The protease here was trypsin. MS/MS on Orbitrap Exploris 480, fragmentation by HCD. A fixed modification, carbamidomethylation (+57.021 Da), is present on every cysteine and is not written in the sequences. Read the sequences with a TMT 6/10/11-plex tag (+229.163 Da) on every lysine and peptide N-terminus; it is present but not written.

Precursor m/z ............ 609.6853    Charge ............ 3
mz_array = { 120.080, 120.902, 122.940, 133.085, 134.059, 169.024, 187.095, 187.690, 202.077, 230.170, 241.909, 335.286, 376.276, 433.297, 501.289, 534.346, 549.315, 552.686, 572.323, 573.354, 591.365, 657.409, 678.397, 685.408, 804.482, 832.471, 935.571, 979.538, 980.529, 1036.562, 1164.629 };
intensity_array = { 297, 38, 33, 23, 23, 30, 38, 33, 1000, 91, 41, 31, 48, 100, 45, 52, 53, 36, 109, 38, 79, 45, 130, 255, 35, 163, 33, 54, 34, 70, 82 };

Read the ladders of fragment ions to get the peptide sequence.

The precursor sits at m/z 609.6853 with charge 3+, so the neutral mass is 1826.034 Da.

y series, read from the C-terminus, beginning at water plus a proton (19.018):
y1 376.276: +357.258 = K(+229.16)
y2 433.297: +57.021 = G
y3 534.346: +101.049 = T
y4 591.365: +57.019 = G
y5 678.397: +87.032 = S
Last y -> MH+ (whole peptide): 1148.64 = unidentified residues

b series, N-terminal end first, starting from the mass of a proton (1.007):
b 501.289: +500.282 = a gap that could be D + R, after taking off the terminal +229.16
b 572.323: +71.034 = A
b 685.408: +113.085 = L/I
b 832.471: +147.063 = F
b 979.538: +147.067 = F
b 1036.562: +57.024 = G

From b 1036.562, y 678.397 and the neutral mass: 113.09 = L/I

Sequence with mass gaps: [500.282 Da]ALFFGLSGTGK. Read L as L or I.

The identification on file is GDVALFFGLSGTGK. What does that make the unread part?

(+229.16)-GDV accounts for the 500.282 gap (calc. 500.280).
Its calculated mass is 1826.034 Da, and the precursor gives 1826.034.

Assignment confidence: 99%
What each peak is: 120.080 [immonium F]; 685.408 [b5]; 832.471 [b6]; 678.397 [y5]; 572.323 [b4]; 433.297 [y2]; 230.170 [intact tag]; 591.365 [y4]; 1036.562 [b8]; 979.538 [b7]; 534.346 [y3]; 376.276 [y1]; 657.409 [a5]; 501.289 [b3]; 573.354 [y4-H2O]; 804.482 [a6]